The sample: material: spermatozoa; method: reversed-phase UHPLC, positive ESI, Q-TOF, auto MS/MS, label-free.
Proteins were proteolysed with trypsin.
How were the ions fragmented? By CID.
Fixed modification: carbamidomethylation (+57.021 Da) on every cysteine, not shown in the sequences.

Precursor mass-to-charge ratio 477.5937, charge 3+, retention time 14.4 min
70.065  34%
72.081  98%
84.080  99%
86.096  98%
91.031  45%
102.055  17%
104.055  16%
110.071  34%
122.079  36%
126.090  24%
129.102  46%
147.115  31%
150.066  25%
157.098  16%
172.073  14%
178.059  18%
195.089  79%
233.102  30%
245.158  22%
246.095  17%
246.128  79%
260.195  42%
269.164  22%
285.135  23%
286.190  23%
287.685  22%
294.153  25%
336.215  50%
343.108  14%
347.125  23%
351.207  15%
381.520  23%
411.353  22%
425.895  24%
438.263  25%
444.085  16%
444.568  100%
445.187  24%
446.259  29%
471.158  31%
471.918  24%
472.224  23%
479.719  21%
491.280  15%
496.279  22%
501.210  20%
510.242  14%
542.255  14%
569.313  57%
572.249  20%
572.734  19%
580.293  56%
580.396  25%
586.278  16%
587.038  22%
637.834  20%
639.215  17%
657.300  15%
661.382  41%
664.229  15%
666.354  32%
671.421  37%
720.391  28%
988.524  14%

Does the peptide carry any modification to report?
No modifications to list.

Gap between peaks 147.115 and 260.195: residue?
Delta = 113.080; match: leucine or isoleucine (L/I) (residue mass 113.084).

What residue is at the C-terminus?
Lysine (K).

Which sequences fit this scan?
VGHFDTLSKGELK (confident)

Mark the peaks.
72.081,immonium V
84.080,immonium K-NH3
86.096,immonium L/I
102.055,immonium E
110.071,immonium H
129.102,a2+
147.115,y1+
157.098,b2+
260.195,y2+
287.685,y5++
294.153,b3+
438.263,y8++
444.568,y12+++
446.259,y4+
471.918,parent-NH3+++
501.210,internal HFDT
569.313,y10++
637.834,y11++
657.300,b6+
661.382,y6+
666.354,y12++